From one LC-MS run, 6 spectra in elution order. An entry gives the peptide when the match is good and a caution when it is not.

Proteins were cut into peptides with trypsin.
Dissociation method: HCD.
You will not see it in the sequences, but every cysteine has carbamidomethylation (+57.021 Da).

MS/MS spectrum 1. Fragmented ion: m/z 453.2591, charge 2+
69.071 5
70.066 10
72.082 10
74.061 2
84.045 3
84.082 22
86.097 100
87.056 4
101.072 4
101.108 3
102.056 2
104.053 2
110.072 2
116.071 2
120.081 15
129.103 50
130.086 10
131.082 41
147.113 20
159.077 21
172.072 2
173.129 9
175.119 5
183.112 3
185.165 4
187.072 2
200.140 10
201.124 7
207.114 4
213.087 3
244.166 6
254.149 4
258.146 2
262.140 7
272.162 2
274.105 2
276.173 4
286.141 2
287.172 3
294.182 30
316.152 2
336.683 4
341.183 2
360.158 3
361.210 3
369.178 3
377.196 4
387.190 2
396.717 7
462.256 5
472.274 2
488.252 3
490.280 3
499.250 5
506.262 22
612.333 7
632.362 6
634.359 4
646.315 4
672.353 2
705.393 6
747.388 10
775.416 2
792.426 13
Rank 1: ISAKPDFK - high
Annotated peaks:
70.066 Imm-P
84.082 Imm-K-NH3
86.097 Imm-L/I
101.108 Imm-K
120.081 Imm-F
129.103 y1-H2O
130.086 y1-NH3
131.082 SA-CO internal
147.113 y1
159.077 SA internal
173.129 a2
183.112 b2-H2O
200.140 AK internal
201.124 b2
213.087 PD internal
244.166 a3
254.149 b3-H2O
272.162 b3
276.173 y2-H2O
287.172 SAK internal
294.182 y2
341.183 KPD internal
360.158 PDF internal
396.717 y7++
488.252 y4-H2O
506.262 y4
612.333 b6
634.359 y5
705.393 y6
792.426 y7

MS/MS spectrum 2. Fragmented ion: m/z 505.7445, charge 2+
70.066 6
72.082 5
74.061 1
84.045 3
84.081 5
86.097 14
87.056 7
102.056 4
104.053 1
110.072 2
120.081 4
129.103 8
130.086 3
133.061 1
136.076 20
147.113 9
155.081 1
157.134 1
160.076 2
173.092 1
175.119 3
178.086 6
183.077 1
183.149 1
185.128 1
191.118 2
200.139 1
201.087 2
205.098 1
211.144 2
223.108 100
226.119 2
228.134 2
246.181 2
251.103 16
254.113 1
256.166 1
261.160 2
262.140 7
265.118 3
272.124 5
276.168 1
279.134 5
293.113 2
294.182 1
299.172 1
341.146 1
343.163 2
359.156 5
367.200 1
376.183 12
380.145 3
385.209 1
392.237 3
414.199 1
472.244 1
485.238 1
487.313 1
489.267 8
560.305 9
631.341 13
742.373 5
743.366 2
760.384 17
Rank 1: SYEAALNDK - high
Annotated peaks:
84.045 Imm-E-H2O
84.081 Imm-K-NH3
86.097 Imm-L/I
87.056 Imm-N
102.056 Imm-E
129.103 y1-H2O
130.086 y1-NH3
136.076 Imm-Y
147.113 y1
157.134 AL-CO internal
173.092 EA-CO internal
183.077 EA-H2O internal
185.128 AL internal
200.139 LN-CO internal
201.087 EA internal
223.108 a2
228.134 LN internal
251.103 b2
254.113 EAA-H2O internal
256.166 AAL internal
262.140 y2
265.118 YE-CO internal
272.124 EAA internal
293.113 YE internal
299.172 ALN internal
343.163 LND internal
359.156 y3-NH3
376.183 y3
380.145 b3
385.209 EAAL internal
414.199 ALND internal
472.244 y4-NH3
489.267 y4
560.305 y5
631.341 y6
742.373 y7-H2O
760.384 y7

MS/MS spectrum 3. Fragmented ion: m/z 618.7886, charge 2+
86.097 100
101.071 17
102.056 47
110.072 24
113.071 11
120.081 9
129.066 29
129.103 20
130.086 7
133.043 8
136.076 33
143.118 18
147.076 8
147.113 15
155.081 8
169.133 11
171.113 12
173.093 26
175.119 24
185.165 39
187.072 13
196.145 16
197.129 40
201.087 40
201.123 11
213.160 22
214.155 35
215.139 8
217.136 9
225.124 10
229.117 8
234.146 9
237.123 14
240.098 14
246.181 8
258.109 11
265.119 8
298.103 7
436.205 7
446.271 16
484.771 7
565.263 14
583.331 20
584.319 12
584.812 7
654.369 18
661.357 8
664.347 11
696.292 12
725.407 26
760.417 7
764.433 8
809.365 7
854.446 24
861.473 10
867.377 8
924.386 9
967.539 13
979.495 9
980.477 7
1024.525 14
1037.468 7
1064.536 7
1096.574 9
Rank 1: CPDSLVFNER - low
Annotated peaks:
86.097 Imm-L/I
102.056 Imm-E
120.081 Imm-F
133.043 a1
175.119 y1
565.263 y4
664.347 y5
979.495 y8
Probable second peptide in the scan: QIEQGEAELEAAHTVAR [z=3] - y4 446.271, y5 583.331, y6 654.369, y7 725.407, y8 854.446, y9 967.539, y10 1096.574

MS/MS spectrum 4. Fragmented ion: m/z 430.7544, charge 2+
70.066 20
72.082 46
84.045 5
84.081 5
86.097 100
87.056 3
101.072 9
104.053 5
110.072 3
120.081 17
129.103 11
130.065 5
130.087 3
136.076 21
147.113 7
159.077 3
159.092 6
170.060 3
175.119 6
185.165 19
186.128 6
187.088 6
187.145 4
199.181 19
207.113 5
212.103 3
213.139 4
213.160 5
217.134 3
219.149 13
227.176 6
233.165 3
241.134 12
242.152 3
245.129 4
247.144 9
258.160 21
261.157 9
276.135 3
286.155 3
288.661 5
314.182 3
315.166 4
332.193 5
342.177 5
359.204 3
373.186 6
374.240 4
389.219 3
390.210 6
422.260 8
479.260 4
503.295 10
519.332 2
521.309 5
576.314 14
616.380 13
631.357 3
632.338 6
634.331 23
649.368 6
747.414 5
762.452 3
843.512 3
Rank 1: LIMKNNK - low; alternatively ILMKNNK - low
Annotated peaks for the first candidate:
84.081 Imm-K-NH3
86.097 Imm-L/I
87.056 Imm-N
104.053 Imm-M
129.103 y1-H2O
130.087 y1-NH3
147.113 y1
199.181 a2
227.176 b2
261.157 y2
503.295 y4
634.331 y5
747.414 y6

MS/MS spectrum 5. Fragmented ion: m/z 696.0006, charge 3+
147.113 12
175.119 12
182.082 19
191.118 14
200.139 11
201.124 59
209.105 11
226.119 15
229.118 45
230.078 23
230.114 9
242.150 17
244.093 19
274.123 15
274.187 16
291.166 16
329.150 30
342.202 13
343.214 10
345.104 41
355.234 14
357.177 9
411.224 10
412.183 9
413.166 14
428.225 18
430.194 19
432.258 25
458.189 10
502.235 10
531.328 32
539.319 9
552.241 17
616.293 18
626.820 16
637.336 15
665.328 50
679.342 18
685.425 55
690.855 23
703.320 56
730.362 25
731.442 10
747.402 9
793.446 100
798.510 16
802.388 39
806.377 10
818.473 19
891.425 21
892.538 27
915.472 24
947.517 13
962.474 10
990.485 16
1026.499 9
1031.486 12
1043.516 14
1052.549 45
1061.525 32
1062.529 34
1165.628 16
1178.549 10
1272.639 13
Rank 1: GGDDIDQLTQQLVSGMHSGK - high
Annotated peaks:
147.113 y1
230.078 b3
291.166 y3
345.104 b4
357.177 IDQ internal
428.225 y4
430.194 a5
458.189 b5
616.293 y6
703.320 y7
802.388 y8
915.472 y9
1026.499 y10-NH3
1272.639 y12

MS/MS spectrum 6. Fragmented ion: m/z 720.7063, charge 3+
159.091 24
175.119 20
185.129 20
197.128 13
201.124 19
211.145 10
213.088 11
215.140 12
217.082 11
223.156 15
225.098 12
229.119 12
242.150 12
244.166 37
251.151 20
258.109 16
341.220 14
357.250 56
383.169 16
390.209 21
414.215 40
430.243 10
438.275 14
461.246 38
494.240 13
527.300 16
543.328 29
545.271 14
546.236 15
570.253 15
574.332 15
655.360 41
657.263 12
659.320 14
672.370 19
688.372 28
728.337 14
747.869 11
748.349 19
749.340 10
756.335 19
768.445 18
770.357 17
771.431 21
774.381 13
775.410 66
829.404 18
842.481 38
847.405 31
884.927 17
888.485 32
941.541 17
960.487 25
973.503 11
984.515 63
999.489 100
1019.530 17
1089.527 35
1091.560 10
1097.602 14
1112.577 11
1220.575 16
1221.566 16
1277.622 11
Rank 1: IAVETEQIGAEMLSNLASQR - fairly high
Annotated peaks:
175.119 y1
185.129 b2
390.209 y3
461.246 y4
574.332 y5
688.372 y6
775.410 y7
888.485 y8
1019.530 y9